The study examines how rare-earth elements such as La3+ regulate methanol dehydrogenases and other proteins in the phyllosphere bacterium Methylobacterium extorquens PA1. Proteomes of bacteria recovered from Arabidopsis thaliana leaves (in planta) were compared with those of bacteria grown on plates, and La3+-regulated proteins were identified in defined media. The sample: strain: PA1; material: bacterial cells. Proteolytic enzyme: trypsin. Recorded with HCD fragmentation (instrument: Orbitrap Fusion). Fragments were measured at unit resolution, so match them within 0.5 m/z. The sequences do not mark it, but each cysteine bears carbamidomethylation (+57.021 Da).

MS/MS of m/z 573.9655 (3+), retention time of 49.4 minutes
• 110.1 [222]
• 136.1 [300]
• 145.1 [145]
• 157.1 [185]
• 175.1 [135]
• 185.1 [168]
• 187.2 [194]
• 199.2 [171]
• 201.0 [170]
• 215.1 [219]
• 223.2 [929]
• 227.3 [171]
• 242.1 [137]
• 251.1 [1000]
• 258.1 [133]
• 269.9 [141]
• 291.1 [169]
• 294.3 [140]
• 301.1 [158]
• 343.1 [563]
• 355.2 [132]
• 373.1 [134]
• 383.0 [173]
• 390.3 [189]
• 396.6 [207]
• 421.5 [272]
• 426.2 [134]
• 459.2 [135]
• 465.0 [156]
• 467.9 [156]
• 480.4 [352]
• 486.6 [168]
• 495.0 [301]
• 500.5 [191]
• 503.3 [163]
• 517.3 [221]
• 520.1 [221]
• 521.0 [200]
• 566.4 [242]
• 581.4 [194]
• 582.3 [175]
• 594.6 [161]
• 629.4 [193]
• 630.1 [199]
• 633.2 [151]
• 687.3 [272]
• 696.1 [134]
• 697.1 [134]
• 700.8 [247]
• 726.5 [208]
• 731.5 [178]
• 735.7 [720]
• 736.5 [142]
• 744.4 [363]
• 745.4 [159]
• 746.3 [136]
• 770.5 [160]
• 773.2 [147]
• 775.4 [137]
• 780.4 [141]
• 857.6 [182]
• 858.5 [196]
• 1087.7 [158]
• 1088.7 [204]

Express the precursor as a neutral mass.
Subtract 1.00728 from the m/z and multiply the result by 3: 1718.875 Da.

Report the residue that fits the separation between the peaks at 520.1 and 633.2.
Delta = 113.1; match: leucine or isoleucine (L/I) (residue mass 113.1).

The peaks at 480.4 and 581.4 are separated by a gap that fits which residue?
The peaks are 101.0 apart, matching threonine (T) with residue mass 101.0.

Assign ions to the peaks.
ion	m/z
y1 +R	175.1
y3 +PA	343.1
y4 +H	480.4
y5 +T	581.4
y6 +Y	744.4
y7 +L	857.6
y9 +TE	1087.7
y11++ +GL	629.4
y12++ +D	687.3
y13++ +P	735.7
b2 +HL	251.1
b5 +PDG	520.1
b6 +L	633.2
y1-H2O	157.1
a2	223.2
immonium H	110.1
immonium Y	136.1
y6 iso1	745.4

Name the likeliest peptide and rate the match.
  HLPDGLTELYTHPAR [confident, 99%]